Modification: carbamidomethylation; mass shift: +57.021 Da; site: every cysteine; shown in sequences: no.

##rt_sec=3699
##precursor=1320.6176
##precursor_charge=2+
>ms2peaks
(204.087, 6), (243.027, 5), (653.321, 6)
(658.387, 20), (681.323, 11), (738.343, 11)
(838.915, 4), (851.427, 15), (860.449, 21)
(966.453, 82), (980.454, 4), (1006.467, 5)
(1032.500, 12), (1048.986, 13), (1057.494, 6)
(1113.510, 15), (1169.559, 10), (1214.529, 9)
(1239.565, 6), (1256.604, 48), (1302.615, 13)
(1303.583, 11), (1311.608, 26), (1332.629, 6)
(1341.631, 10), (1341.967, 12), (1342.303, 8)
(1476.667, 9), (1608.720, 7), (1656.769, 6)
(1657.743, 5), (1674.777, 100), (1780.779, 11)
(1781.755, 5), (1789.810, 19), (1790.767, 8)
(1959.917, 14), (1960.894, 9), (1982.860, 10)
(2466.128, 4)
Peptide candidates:
1) VISDEHGIDPTGSYHGDSDLQLER [very high]
Elemental formula: C111H170N32O43 | Share of listed intensity explained: 73% | Backbone bonds with an ion: 14 of 23 | Neutral mass: 2639.221 Da | Termini: one end was not made by the enzyme
Peak labels: 658.39 y5, 860.45 y7, 1032.50 y9, 1169.56 y10, 1332.63 y11, 1476.67 y13, 1674.78 y15, 1789.81 y16, 1959.92 y18, 980.45 y18++, 1048.99 y19++, 1113.51 y20++, 1214.53 y22++, 681.32 b6, 738.34 b7, 851.43 b8, 966.45 b9, 1608.72 b15, 1780.78 b17, 1982.86 b19, 2466.13 b23, 1656.77 y15-H2O, 1657.74 y15-NH3, 1311.61 parent-H2O++

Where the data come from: Material from Homo sapiens was analysed. Proteolysis was carried out with trypsin. Fragmentation was carried out by HCD, with Q Exactive HF as the instrument.